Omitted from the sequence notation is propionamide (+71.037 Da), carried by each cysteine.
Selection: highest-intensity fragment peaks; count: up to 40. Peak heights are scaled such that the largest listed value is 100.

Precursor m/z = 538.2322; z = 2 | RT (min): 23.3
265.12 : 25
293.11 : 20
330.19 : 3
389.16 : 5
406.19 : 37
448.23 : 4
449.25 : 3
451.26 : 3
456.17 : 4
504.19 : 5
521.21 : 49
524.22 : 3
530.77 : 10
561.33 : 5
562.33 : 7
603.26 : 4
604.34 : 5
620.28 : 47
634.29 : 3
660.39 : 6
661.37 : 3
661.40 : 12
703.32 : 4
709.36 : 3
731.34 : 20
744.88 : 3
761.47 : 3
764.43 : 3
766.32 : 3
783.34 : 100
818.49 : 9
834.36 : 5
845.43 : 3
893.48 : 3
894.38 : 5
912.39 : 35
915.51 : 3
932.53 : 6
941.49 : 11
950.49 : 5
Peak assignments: 265.12 -> a2, 293.11 -> b2, 389.16 -> y3-NH3, 406.19 -> y3, 456.17 -> b3, 504.19 -> y4-NH3, 521.21 -> y4, 603.26 -> y5-NH3, 620.28 -> y5, 766.32 -> y6-NH3, 783.34 -> y6, 894.38 -> y7-H2O, 912.39 -> y7
Potential peptides:
1. YQ(deam)YVDCGR - 99%
Elemental formula: C46H66N12O16S; Precursor mass error: +5.4 ppm; Share of listed intensity explained: 70%; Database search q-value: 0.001; Protein match: Transmembrane protein 106B (TMEM106B, Q9NUM4); Location: 248-255; Order not shown by the fragments: C6-R8

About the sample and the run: The specimen is from Homo sapiens. Sample conditions: material: cerebral cortex; clinical group: chronic traumatic encephalopathy; extract: sarkosyl-insoluble fraction. The protease used was trypsin. Run on timsTOF Pro.